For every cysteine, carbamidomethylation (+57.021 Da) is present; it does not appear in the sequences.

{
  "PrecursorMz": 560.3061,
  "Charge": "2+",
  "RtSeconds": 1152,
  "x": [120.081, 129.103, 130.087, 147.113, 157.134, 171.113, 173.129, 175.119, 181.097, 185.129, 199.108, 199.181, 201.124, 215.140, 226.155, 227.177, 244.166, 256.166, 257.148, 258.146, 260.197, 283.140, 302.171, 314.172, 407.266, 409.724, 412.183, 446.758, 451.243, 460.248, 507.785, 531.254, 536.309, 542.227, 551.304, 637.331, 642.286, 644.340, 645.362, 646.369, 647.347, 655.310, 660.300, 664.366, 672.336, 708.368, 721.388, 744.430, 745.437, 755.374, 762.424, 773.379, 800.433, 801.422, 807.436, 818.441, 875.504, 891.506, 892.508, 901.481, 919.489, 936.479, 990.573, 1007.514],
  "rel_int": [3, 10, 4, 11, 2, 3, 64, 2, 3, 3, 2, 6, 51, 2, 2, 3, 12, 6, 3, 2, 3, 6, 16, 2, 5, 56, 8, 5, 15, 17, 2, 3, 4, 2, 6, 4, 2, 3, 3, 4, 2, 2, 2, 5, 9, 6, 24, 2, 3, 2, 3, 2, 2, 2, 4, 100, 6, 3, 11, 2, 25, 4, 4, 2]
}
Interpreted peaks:
ion	m/z
y1 +K	147.113
y2 +I	260.197
y3 +F	407.266
y4 +E	536.309
y5 +Q	664.366
y6 +G	721.388
y7 +P	818.441
y7²⁺	409.724
y8 +T	919.489
y8²⁺	460.248
b2 +SL	201.124
b3 +T	302.171
y1-H2O	129.103
y1-NH3	130.087
y5-NH3	647.347
y7-H2O	800.433
y7-NH3	801.422
y8-H2O	901.481
y8-H2O²⁺	451.243
y9-H2O²⁺	507.785
a2	173.129
precursor-H2O²⁺	551.304
int(TP-CO)	171.113
int(TP-H2O)	181.097
int(TP)	199.108
int(LT)	215.140
int(PGQ)	283.140
int(PGQE)	412.183
int(PGQEFI)	672.336
immonium F	120.081
Best hit: SLTPGQEFIK (99%)
Modified residues: none
Formula: C51H82N12O16
Monoisotopic mass: 1118.5972 Da
Precursor mass error: +0.4 ppm
Matched intensity: 79%
Cleavages seen: 8 of 9
Source protein: Signal recognition particle protein (ffh, Q9KUG1)
Organism: Vibrio cholerae
Observed mass: 1118.598 Da
Order taken from the database: S1-L2

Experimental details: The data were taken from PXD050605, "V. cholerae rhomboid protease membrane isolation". The sample originates from Vibrio cholerae O1 biovar El Tor str. N16961. The sample: strain: N16961; material: membrane fraction; fraction: gel band 10. Digestion protease: trypsin. For these measurements the instrument was Orbitrap Fusion Lumos.